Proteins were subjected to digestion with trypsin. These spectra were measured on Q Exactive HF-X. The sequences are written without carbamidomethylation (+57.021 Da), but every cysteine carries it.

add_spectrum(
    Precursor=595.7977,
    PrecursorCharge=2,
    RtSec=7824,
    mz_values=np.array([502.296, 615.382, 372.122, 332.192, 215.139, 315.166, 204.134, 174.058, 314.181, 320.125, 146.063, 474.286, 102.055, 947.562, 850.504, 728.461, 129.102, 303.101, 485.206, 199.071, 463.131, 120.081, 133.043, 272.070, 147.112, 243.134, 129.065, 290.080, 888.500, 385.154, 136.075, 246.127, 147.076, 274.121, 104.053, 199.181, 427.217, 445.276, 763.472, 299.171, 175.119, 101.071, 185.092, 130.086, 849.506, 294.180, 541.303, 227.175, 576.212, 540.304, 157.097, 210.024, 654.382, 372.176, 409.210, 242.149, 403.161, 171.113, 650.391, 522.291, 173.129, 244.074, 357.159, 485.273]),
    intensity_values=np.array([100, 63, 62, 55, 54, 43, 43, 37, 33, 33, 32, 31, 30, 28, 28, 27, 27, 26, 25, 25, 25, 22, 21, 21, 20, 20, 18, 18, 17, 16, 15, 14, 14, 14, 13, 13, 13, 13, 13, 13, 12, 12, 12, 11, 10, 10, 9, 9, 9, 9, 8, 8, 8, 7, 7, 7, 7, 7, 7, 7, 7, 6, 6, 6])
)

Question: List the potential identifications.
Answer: (ac)-MECLIGIQGK (99%)

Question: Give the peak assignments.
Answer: immonium Q = 101.071, immonium E = 102.055, immonium M = 104.053, y1-H2O = 129.102, y1-NH3 = 130.086, immonium C(cam) = 133.043, a1 = 146.063, y1 = 147.112, int IG = 171.113, b1 = 174.058, int LI-CO = 199.181, y2 = 204.134, int LI = 227.175, int IQ = 242.149, int CL-CO = 246.127, int EC-H2O = 272.070, int CL = 274.121, int EC = 290.080, int GIQ = 299.171, b2 = 303.101, y3-H2O = 314.181, y3-NH3 = 315.166, y3 = 332.192, int ECL-H2O = 385.154, int ECL = 403.161, y4 = 445.276, b3 = 463.131, y5-NH3 = 485.273, y5 = 502.296, b4 = 576.212, y6 = 615.382, y7 = 728.461, y8 = 888.500